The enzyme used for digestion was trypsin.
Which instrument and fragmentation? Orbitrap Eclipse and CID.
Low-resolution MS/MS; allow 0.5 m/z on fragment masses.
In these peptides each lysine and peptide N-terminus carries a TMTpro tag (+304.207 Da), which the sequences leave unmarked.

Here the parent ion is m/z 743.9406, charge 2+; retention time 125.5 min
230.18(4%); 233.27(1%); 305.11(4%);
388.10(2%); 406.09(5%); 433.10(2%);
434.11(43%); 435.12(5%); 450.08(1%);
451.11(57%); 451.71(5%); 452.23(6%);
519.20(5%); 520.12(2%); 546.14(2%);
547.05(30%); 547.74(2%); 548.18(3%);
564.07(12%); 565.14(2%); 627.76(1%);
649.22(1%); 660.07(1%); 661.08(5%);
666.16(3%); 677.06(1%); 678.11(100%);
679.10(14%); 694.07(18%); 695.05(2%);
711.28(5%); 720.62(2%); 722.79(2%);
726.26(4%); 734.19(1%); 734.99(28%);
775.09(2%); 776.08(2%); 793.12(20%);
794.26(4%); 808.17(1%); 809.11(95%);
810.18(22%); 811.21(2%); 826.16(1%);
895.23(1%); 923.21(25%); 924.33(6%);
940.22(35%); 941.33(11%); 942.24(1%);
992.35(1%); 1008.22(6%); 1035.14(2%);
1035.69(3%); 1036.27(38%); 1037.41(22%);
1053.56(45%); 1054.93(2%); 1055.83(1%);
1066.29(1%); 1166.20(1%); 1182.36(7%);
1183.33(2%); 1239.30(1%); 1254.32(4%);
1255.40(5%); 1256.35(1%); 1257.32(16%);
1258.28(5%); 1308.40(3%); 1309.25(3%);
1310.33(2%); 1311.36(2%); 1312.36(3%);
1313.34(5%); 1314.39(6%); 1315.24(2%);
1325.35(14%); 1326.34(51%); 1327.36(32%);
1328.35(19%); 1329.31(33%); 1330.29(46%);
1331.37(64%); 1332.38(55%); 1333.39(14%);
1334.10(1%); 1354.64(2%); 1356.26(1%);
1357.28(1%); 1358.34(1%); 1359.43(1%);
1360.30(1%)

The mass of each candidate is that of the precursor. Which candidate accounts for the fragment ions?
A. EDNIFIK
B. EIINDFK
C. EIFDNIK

Which one? C, EIFDNIK.

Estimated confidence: confident, 99%
What each peak is: 406.09 a1, 434.11 b1, 435.12 b1 M+1, 451.11 y1, 519.20 a2, 547.05 b2, 564.07 y2, 565.14 y2 M+1, 661.08 y3-NH3, 666.16 a3, 678.11 y3, 679.10 y3 M+1, 694.07 b3, 695.05 b3 M+1, 734.99 p-H2O^2+, 793.12 y4, 794.26 y4 M+1, 809.11 b4, 810.18 b4 M+1, 923.21 b5, 924.33 b5 M+1, 940.22 y5, 941.33 y5 M+1, 1008.22 a6, 1036.27 b6, 1037.41 b6 M+1, 1053.56 y6